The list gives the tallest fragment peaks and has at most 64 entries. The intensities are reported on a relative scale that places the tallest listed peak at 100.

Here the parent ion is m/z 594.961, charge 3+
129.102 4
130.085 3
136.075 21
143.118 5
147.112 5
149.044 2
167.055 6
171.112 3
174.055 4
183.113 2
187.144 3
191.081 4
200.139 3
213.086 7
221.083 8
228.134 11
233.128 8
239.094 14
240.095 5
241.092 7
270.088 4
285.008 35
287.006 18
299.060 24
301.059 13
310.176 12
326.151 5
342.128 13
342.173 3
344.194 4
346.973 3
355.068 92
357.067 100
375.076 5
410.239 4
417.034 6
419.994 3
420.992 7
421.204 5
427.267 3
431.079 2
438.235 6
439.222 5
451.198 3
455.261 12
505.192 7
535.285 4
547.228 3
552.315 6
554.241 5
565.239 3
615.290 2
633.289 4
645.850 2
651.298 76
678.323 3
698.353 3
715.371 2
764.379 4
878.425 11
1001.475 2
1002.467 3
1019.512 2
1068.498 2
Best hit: LGGLNPYW(kyn)NIPDEYK 90%
Monoisotopic mass: 1781.8625 Da | Matched intensity: 39% | Source protein: Protein involved in gliding motility SprC (SAMN05444388_108160, A0A1M5RIS8) | Position in protein: 410-424 | Species: Flavobacterium johnsoniae
Peak assignments:
- 129.10: y1-H2O
- 130.09: y1-NH3
- 136.08: imm. Y
- 143.12: a2
- 147.11: y1
- 171.11: b2
- 200.14: a3
- 228.13: b3
- 310.18: y2
- 326.15: y5++
- 342.13: internal PDE
- 421.20: y3-H2O
- 427.27: a5
- 438.24: b5-NH3
- 439.22: y3
- 451.20: internal PYW(kyn)
- 455.26: b5
- 505.19: internal PDEY
- 535.29: b6-NH3
- 552.32: b6
- 554.24: y4
- 565.24: internal NPYW(kyn)
- 633.29: y5-H2O
- 651.30: y5
- 678.32: internal PYW(kyn)NI
- 698.35: b7-NH3
- 715.37: b7
- 764.38: y6
- 878.43: y7
- 1001.48: b9-H2O
- 1002.47: b9-NH3
- 1068.50: y8

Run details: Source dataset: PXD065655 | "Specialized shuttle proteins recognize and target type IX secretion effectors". The sample originates from Flavobacterium johnsoniae. Sample details: strain: CJ1827 (streptomycin-resistant derivative of ATCC 17061); material: cell lysate; medium: Casitone Yeast Extract (CYE); extract: anti-GFP co-immunoprecipitation after DSSO cross-linking. Peptides were generated by digestion with trypsin. Data acquired on Q Exactive Plus. Fragments with a clear isotope pattern were recalculated as singly charged ions.